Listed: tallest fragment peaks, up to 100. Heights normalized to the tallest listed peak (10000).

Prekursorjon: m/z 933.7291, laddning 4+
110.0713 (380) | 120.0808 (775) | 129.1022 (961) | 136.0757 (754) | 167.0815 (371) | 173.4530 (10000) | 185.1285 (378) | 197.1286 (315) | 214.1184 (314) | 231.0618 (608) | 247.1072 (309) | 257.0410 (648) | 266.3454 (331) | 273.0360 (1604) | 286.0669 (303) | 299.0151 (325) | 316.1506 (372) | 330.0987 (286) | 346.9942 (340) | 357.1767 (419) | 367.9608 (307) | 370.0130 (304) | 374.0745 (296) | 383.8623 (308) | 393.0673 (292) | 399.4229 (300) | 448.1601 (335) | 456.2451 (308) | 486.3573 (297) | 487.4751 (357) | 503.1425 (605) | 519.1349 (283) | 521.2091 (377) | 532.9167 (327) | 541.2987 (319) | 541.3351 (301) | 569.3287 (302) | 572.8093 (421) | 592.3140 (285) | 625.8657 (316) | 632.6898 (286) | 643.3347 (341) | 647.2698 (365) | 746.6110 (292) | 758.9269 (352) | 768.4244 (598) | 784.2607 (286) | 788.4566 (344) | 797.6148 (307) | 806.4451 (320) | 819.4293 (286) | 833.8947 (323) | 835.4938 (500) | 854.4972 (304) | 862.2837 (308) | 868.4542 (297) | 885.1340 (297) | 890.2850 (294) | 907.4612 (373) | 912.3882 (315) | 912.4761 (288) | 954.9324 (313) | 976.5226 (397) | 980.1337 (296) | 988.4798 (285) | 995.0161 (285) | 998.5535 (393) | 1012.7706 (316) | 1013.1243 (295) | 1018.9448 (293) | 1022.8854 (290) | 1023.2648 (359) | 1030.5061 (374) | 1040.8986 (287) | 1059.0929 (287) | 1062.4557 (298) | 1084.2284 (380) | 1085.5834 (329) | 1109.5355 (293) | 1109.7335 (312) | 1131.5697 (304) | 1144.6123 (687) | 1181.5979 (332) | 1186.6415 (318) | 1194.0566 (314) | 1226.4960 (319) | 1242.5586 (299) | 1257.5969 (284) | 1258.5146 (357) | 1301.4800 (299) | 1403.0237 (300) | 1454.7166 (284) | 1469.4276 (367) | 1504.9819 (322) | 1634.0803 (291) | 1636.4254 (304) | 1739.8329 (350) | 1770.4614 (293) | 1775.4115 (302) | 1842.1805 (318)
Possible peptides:
1. VNELLAQPDIDGVVITHGTDTVEETSYFLDLTVK [strong]
Elemental formula: C166H263N39O58
Calculated mass: 3730.8829 Da
Explained intensity: 13%
Bonds covered: 8 of 33
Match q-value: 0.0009
Observed mass: 3730.887 Da
Order not fixed by the main ion series: V1-N2, E3-L4, A6-Q7, P8-E24, F28-K34
Peak annotations:
imm H: 110.0713
imm F: 120.0808
y1-H2O: 129.1022
imm Y: 136.0757
b2: 214.1184
b4: 456.2451
a5: 541.3351
b5: 569.3287
b7: 768.4244
y7: 835.4938
y8: 998.5535
y9: 1085.5834
y10: 1186.6415

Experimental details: Organisms in this study: Sulfurospirillum multivorans and Sulfurospirillum cavolei NBRC 109482. Sample details: material: cells; extract: crude extract, short SDS gel cleanup. The peptides come from proteins digested with trypsin. Mass spectrometer Orbitrap Fusion, fragmentation HCD.